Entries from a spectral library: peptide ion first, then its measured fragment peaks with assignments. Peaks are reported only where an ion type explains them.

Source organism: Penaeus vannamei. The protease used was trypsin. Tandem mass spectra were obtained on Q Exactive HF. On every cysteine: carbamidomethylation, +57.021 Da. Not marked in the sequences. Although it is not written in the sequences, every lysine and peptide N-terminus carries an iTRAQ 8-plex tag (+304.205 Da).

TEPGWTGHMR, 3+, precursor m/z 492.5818
102.056 = 0.09 imm E
110.072 = 1.00 imm H
159.092 = 0.29 imm W
175.119 = 0.48 y1
535.298 = 0.21 b2
601.287 = 0.20 y5
689.382 = 0.11 b4
844.386 = 0.11 y7
Confidence: 0.98

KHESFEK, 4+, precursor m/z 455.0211
102.055 = 0.13 imm E
110.071 = 0.82 imm H
267.107 = 0.08 internal-HE
292.195 = 0.26 b2^3
305.210 = 0.20 intact tag
335.209 = 0.56 b3^3
364.218 = 0.42 y3^2
369.258 = 1.00 b1^2
413.240 = 0.11 b5^3
437.786 = 0.37 b2^2
450.516 = 0.10 precursor-H2O^4
451.316 = 0.59 y1
502.308 = 0.08 b3^2
536.818 = 0.10 b4-H2O^2
562.349 = 0.14 y2-H2O
580.361 = 0.23 y2
727.423 = 0.11 y3
814.456 = 0.10 y4
Confidence: 0.98

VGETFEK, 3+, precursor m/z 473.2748
102.055 = 0.21 imm E
305.209 = 0.31 intact tag
404.279 = 0.61 b1
451.315 = 1.00 y1
461.300 = 0.29 b2
562.348 = 0.33 a3
580.358 = 0.48 y2
590.342 = 0.51 b3
673.379 = 0.34 b4-H2O
691.391 = 0.31 b4
727.428 = 0.10 y3
Confidence: 0.99

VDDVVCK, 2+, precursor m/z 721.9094
133.043 = 0.15 imm C(cam)
330.130 = 0.09 internal-DDV
376.284 = 0.34 a1
404.277 = 0.83 b1
451.314 = 0.72 y1
519.305 = 0.63 b2
611.348 = 0.40 y2
634.331 = 1.00 b3
710.412 = 0.24 y3
733.401 = 0.47 b4
809.486 = 0.22 y4
832.469 = 0.42 b5
924.504 = 0.23 y5
992.512 = 0.12 b6
1039.543 = 0.29 y6
Confidence: 0.99